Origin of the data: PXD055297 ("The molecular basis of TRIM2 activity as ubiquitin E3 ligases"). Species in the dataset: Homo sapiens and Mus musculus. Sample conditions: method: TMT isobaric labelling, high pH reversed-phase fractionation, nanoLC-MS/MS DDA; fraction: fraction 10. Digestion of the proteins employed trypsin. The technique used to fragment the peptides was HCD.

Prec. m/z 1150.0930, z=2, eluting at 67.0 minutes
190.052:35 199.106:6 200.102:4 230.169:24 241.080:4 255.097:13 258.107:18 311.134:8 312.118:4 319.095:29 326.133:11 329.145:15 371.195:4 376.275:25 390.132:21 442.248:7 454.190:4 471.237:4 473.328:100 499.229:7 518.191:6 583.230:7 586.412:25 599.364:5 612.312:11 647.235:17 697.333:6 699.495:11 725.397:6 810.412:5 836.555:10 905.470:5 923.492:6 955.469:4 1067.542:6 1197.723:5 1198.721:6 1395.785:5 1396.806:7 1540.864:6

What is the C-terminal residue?
Lysine, K.

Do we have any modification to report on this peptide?
Yes, namely acetylation on the N-terminus, oxidation on M1 and a TMT 6/10/11-plex tag on K18.

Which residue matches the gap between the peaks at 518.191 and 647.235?
Taking the difference yields 129.044, in agreement with glutamate (E), residue mass 129.043.

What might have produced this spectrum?
[+42.0106]-M[+15.9949]EAQELGSPTPTYHLLPK[+229.1629]
ID confidence: very high, 99%
Lower-ranked matches: none

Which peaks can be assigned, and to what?
y1 +K[+229.1629] at 376.275; y2 +P at 473.328; y3 +L at 586.412; y4 +L at 699.495; y5 +H at 836.555; y8 +PTY at 1197.723; b1 +[+42.0106]-M[+15.9949] at 190.052; b2 +E at 319.095; b3 +A at 390.132; b4 +Q at 518.191; b5 +E at 647.235; b2-64 at 255.097; b3-64 at 326.133; b4-64 at 454.190; internal PT at 199.106; internal AQ at 200.102; internal QE at 258.107; internal EAQ-18 at 311.134; internal EAQ at 329.145; internal PTYH at 499.229; internal PTYHL at 612.312; internal PTPTYH at 697.333; internal PTYHLL at 725.397; tag ion at 230.169; y8 13C at 1198.721

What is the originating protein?
Y+L amino acid transporter 2 (Slc7a6, Q8BGK6, Mus musculus), residues 1 to 18.

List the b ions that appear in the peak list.
b1, b2, b3, b4 and b5.